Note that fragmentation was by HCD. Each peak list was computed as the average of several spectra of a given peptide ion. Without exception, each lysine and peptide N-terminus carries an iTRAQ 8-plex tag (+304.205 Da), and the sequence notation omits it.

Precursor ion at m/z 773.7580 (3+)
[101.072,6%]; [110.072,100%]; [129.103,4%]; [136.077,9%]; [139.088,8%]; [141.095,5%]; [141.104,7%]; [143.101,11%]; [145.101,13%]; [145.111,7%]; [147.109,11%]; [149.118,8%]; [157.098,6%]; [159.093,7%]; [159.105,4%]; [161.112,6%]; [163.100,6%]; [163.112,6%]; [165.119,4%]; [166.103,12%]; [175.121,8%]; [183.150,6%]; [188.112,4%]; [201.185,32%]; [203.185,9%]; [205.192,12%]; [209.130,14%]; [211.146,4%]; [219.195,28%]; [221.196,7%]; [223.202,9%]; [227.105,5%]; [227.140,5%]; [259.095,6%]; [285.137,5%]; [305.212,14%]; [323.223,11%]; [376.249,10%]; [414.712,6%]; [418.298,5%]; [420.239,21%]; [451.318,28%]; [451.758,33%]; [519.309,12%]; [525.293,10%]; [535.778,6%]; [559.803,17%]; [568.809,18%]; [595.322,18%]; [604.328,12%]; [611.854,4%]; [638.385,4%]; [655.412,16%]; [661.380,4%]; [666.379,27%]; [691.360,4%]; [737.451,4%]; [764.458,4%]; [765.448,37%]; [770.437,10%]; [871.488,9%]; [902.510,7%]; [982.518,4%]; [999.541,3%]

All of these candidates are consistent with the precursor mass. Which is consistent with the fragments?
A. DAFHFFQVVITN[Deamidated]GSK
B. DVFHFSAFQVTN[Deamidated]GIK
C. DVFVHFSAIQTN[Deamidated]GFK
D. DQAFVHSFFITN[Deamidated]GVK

Pick C, DVFVHFSAIQTN[Deamidated]GFK. Per candidate, the matched b and y ions number 2 for A, 4 for B, 14 for C and 2 for D.

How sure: confident
Fragment ions: {"110.072": "immonium H", "765.448": "b_4", "451.758": "b_5(2+)", "451.318": "y_1", "666.379": "b_3", "420.239": "b_1", "595.322": "b_8-H2O(2+)", "568.809": "b_7(2+)", "559.803": "b_7-H2O(2+)", "655.412": "y_3", "305.212": "tag ion", "519.309": "b_2", "604.328": "b_8(2+)", "525.293": "b_6(2+)", "770.437": "y_4", "871.488": "y_5", "902.510": "b_5", "101.072": "immonium Q", "285.137": "internal HF", "982.518": "y_6-NH3", "638.385": "a_3", "737.451": "a_4", "999.541": "y_6"}